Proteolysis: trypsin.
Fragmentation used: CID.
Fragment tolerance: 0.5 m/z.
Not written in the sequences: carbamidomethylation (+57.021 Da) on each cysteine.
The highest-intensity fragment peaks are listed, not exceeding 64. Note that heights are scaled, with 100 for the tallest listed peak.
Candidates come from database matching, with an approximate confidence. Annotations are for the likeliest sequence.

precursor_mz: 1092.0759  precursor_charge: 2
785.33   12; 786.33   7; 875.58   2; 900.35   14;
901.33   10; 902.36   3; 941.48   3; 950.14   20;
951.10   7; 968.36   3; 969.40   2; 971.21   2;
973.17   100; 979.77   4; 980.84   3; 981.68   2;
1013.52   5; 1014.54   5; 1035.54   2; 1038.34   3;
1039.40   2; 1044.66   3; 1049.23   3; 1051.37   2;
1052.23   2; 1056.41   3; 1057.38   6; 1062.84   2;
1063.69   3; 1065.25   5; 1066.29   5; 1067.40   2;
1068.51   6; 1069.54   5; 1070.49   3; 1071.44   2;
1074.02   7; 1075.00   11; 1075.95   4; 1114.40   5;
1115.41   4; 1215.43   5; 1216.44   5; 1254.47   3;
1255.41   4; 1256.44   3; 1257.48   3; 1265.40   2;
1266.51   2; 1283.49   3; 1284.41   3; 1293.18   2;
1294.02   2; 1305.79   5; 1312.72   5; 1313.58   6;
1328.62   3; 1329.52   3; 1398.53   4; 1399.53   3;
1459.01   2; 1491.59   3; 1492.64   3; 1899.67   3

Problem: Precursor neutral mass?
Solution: Multiplying (m/z − 1.00728) by 2 gives a neutral mass of 2182.137 Da.

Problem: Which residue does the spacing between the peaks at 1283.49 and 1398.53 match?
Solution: Taking the difference yields 115.04, in agreement with aspartate (D), residue mass 115.03.

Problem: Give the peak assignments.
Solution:
* 785.33 = y8
* 900.35 = y9 +D
* 1013.52 = y10 +L
* 1114.40 = y11 +T
* 1215.43 = y12 +T
* 1328.62 = y13 +L
* 1491.59 = y14 +Y
* 950.14 = y17 2+ +PYF
* 968.36 = b9
* 1283.49 = b12 +TTL
* 1398.53 = b13 +D
* 1051.37 = b10-H2O
* 786.33 = y8 isotope
* 969.40 = b9 isotope
* 1115.41 = y11 isotope
* 1284.41 = b12 isotope
* 1329.52 = y13 isotope
* 1399.53 = b13 isotope
* 1492.64 = y14 isotope

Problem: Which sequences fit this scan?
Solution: GAGVPYFYLTTLDPTAANALK
How sure: very high

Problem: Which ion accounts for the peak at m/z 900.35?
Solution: mz=900.35; ion=y9; description=the last 9 residues (DPTAANALK), charge 1+

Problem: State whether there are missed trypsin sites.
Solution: The peptide contains none.

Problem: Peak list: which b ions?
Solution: b9, b12 and b13.